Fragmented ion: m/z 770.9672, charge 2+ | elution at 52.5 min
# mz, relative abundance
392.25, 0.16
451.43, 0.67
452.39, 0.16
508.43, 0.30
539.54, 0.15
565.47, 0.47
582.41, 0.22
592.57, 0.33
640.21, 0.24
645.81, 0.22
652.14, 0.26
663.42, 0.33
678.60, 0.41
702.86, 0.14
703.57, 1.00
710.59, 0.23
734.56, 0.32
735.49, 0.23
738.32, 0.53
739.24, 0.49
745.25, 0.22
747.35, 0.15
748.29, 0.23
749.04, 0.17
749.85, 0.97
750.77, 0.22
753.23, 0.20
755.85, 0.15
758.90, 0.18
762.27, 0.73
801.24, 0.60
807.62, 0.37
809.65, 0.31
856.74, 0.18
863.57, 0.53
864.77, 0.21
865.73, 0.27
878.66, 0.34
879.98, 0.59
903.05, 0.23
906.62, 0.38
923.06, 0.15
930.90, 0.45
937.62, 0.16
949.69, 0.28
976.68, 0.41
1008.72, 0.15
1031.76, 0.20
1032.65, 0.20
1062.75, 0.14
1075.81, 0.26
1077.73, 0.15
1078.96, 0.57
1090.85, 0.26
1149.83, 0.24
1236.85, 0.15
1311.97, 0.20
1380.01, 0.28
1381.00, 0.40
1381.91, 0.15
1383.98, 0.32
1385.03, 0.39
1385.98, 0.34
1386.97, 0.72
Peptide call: (+304.21)-SSLAAELNK(+304.21)
Confidence: 0.99
Not ruled out: none close
Precursor mass error: +5.2 ppm
Bonds covered: 8 of 8
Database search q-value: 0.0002
Protein match: Cyclin-dependent kinase 13 (CDK13, Q14004)
Taxon: Homo sapiens
Stretches of unproven order: none
Annotated peaks: 392.25 b1, 451.43 y1 or a2, 565.47 y2, 592.57 b3, 663.42 b4, 678.60 y3, 734.56 b5, 762.27 parent-H2O²⁺, 807.62 y4, 863.57 b6, 864.77 b6 M+1, 878.66 y5, 949.69 y6, 976.68 b7, 1062.75 y7, 1090.85 b8, 1149.83 y8

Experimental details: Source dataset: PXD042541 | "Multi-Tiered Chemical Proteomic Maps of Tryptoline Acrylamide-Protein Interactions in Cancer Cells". Sampled organism(s): Homo sapiens. Sample details: strain: Ramos; material: cells. The protease here was trypsin. Method used for fragmentation: CID. Fragment m/z values are accurate only to about 0.5.